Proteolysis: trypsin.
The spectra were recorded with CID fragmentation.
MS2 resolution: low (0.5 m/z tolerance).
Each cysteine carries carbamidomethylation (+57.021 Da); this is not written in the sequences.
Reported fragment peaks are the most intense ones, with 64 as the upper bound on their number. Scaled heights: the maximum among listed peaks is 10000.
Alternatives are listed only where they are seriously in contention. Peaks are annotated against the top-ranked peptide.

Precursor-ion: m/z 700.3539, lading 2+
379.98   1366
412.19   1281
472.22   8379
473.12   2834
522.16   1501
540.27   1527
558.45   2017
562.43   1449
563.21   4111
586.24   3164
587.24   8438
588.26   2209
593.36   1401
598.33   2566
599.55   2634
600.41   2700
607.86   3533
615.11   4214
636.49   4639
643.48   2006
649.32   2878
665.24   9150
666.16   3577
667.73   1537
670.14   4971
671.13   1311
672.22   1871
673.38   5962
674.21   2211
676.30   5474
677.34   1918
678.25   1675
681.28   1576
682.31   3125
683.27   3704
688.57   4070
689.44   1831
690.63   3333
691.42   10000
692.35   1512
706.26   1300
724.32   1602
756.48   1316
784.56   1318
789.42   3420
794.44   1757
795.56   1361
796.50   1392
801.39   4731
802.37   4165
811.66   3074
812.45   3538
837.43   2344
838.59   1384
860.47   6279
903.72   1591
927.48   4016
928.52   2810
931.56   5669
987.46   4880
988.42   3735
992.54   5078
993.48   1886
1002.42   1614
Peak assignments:
- prec-H2O++, 691.42
- y7, 860.47
- y8, 931.56
- y5, 676.30
- y12++, 636.49
- y4, 563.21
- y11++, 607.86
- y6, 789.42
- b10, 837.43
- y5 13C, 677.34
- y9, 1002.42
- b9, 724.32
- b7, 540.27
- b7-H2O, 522.16
- b8-H2O, 593.36
- b10 13C, 838.59
- b9-H2O, 706.26
Match: GAGPDAAALLCLDR
Certainty: almost certain
Elemental formula: C58H98N18O20S
Backbone bonds with an ion: 8 of 13
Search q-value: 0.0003